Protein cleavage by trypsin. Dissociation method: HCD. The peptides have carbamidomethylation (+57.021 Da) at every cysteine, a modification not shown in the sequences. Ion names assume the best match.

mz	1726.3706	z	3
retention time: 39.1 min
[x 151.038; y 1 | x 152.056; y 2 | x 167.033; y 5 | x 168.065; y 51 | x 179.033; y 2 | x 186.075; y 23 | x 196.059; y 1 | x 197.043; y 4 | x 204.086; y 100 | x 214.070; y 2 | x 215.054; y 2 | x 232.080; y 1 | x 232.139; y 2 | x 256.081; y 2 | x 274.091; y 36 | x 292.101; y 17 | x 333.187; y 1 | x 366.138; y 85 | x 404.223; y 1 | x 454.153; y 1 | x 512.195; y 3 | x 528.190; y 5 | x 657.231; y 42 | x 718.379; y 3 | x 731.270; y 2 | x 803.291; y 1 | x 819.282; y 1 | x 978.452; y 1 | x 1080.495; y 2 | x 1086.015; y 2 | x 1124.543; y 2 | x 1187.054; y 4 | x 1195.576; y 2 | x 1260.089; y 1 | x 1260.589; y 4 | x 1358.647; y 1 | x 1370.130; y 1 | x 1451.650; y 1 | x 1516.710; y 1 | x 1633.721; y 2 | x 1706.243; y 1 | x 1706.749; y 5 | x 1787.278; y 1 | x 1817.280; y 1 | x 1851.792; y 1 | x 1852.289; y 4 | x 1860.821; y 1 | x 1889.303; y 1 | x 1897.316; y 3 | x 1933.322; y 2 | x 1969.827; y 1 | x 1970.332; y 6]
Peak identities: 232.14 is y2 +GR | 333.19 is y3 +T | 404.22 is y4 +A | 718.38 is y7 +SNL | 1124.54 is y10 +CFV | 1195.58 is y11 +A | 1358.65 is y12 +Y | 1516.71 is y14 +GT | 978.45 is y18++ | 168.07 is oxonium HexNAc-2H2O | 186.08 is oxonium HexNAc-H2O | 204.09 is oxonium HexNAc | 274.09 is oxonium NeuAc-H2O | 292.10 is oxonium NeuAc | 366.14 is oxonium HexHexNAc | 512.20 is oxonium HexHexNAcFuc | 528.19 is oxonium Hex2HexNAc | 657.23 is oxonium HexHexNAcNeuAc | 1187.05 is Y1++ | 1260.09 is Y1+Fuc++
Proposed peptides:
1. ITPNNN[+3007.0580]GTYACFVSNLATGR (probable, 90%)
Modified residues: an N-glycan of composition HexNAc5Hex6Fuc1NeuAc3 on N6; Chemical formula: C207H330N36O114S; Matched intensity: 85%; Cleavages seen: 9 of 19; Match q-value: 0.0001; Order not fixed by the main ion series: I1-T2, P3-N6, G7-T8, C11-V13, S14-L16, G19-R20